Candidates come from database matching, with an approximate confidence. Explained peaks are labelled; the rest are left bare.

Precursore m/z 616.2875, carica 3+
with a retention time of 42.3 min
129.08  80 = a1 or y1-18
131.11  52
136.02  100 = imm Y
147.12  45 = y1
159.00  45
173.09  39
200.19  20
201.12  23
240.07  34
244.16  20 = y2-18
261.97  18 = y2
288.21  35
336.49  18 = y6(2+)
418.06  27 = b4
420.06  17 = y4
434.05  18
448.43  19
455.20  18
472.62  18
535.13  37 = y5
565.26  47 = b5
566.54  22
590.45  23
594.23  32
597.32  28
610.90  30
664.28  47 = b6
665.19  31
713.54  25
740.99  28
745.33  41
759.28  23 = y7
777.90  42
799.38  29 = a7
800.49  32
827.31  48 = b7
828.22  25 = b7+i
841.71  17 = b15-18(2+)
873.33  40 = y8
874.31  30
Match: RGFGFVYFNSHDSADK, 0.99
Mods: none; Monoisotopic mass: 1845.8434 Da; Bonds covered: 11 of 15; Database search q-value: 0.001; Order not fixed by the main ion series: R1-G4, S13-A14

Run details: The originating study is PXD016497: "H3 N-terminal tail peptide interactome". The sample originates from Xenopus laevis. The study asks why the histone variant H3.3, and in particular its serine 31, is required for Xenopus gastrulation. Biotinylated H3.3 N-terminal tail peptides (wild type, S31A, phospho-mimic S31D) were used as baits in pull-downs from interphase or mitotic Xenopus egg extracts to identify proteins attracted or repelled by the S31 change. Conditions of this sample: material: egg extract; extract: biotinylated H3.3 N-terminal tail peptide pull-down, streptavidin beads. Peptides were generated by digestion with trypsin. Data were collected with HCD fragmentation on Orbitrap Fusion. Fragment m/z values are accurate only to about 0.5.